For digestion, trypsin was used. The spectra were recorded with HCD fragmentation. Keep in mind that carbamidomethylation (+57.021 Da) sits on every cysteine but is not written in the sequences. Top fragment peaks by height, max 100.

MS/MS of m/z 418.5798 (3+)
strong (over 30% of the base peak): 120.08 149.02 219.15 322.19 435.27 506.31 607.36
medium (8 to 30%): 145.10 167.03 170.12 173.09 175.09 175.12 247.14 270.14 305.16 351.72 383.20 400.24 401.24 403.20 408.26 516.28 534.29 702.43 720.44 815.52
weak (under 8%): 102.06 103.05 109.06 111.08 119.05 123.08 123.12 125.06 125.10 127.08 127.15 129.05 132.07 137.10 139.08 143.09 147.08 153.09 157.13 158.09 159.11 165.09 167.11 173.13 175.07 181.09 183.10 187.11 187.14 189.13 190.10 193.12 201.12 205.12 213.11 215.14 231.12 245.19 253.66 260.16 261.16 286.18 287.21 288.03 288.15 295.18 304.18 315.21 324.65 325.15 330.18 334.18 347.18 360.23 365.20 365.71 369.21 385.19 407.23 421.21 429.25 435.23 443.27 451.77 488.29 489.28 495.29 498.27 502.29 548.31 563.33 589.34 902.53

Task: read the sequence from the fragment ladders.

A neutral mass of 1252.718 Da follows from the precursor at m/z 418.5798 with charge 3+.

Stepping through the y ions from the C-terminus, beginning from water plus a proton (19.018):
y1 175.12: +156.10 = R
y2 322.19: +147.07 = F
y3 435.27: +113.08 = L/I
y4 506.31: +71.04 = A
y5 607.36: +101.05 = T
y6 720.44: +113.08 = L/I
Gap from the last y ion to MH+: 533.28 = a gap of unknown composition

b ions, from the N-terminus, starting at a proton (1.007):
b2 247.14: +246.13 = a mass that would fit F + V
b3 334.18: +87.04 = S
b4 421.21: +87.03 = S
b5 534.29: +113.08 = L/I

Reading, N- to C-terminus: (246.13 Da)SSLLTALFR (unresolved stretches are given as masses). Mass does not tell L from I, so L stands for either.

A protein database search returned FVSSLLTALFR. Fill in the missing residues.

The gap of 246.13 is FV, calculated 246.137.
Total: 1252.718 Da calculated, 1252.718 Da from the precursor.

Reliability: secure, 99%
Marked peaks: 175.12 is y1 +R, 322.19 is y2 +F, 435.27 is y3 +L, 506.31 is y4 +A, 253.66 is y4^2, 607.36 is y5 +T, 304.18 is y5^2, 720.44 is y6 +L, 247.14 is b2 +FV, 334.18 is b3 +S, 421.21 is b4 +S, 534.29 is b5 +L, 158.09 is y1-NH3, 305.16 is y2-NH3, 489.28 is y4-NH3, 589.34 is y5-H2O, 295.18 is y5-H2O^2, 702.43 is y6-H2O, 351.72 is y6-H2O^2, 815.52 is y7-H2O, 408.26 is y7-H2O^2, 902.53 is y8-H2O, 451.77 is y8-H2O^2, 495.29 is y9-H2O^2, 403.20 is b4-H2O, 516.28 is b5-H2O, 219.15 is a2, 145.10 is internal TA-CO, 147.08 is internal SS-CO, 159.11 is internal VS-CO, 173.09 is internal TA, 173.13 is internal SL-CO, 175.07 is internal SS, 187.11 is internal VS, 187.14 is internal LT-CO, 201.12 is internal SL, 215.14 is internal LT, 261.16 is internal LF, 270.14 is internal SSL-H2O, 286.18 is internal LTA, 288.15 is internal SSL, 120.08 is imm(F)